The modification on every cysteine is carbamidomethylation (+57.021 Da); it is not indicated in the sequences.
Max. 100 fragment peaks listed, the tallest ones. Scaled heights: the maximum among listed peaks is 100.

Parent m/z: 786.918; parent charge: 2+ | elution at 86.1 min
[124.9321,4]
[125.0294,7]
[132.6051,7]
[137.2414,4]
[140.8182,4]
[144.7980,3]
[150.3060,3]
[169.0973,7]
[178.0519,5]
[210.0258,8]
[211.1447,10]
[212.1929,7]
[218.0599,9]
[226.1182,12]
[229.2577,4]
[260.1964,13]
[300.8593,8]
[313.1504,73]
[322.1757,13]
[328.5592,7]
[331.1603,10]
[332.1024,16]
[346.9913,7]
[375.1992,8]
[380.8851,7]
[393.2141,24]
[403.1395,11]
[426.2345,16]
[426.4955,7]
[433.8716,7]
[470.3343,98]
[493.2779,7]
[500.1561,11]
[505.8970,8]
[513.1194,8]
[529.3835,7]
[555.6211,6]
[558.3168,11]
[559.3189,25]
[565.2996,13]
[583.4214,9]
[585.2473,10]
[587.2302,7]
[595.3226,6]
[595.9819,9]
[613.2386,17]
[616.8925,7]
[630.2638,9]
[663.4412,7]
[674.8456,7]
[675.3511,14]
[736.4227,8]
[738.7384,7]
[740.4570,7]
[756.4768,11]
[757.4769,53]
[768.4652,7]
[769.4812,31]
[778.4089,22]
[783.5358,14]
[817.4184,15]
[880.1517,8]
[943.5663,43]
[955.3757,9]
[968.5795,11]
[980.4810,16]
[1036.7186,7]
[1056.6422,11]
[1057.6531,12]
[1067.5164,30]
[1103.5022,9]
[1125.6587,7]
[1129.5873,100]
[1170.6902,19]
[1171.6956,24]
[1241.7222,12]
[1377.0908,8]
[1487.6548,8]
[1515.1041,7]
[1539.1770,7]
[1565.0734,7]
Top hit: CGNANLCSIIPILK [99%]
Calculated monoisotopic mass: 1571.8164 Da
Backbone bonds with an ion: 9 of 13
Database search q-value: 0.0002
Organism: Dehalococcoides mccartyi
Observed mass: 1571.821 Da
Stretches of unproven order: C1-G2, S8-I9, P11-I12, L13-K14
Annotated peaks: b2 = 218.0599; y2 = 260.1964; b3 = 332.1024; b4 = 403.1395; y4 = 470.3343; b5-NH3 = 500.1561; y5 = 583.4214; b6-NH3 = 613.2386; b6 = 630.2638; p-NH3++ = 778.4089; y7 = 783.5358; y8 = 943.5663; y9 = 1056.6422; y9 13C = 1057.6531; b10 = 1103.5022; y10 = 1170.6902; y10 13C = 1171.6956; y11 = 1241.7222

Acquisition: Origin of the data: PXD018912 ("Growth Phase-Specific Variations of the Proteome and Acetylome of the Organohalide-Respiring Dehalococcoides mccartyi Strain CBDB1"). The analysed material came from Dehalococcoides mccartyi CBDB1. The sample: strain: CBDB1; material: cells; medium: carbonate-buffered synthetic medium with acetate, hydrogen and 1,2,3-trichlorobenzene. Protease for the digest: trypsin.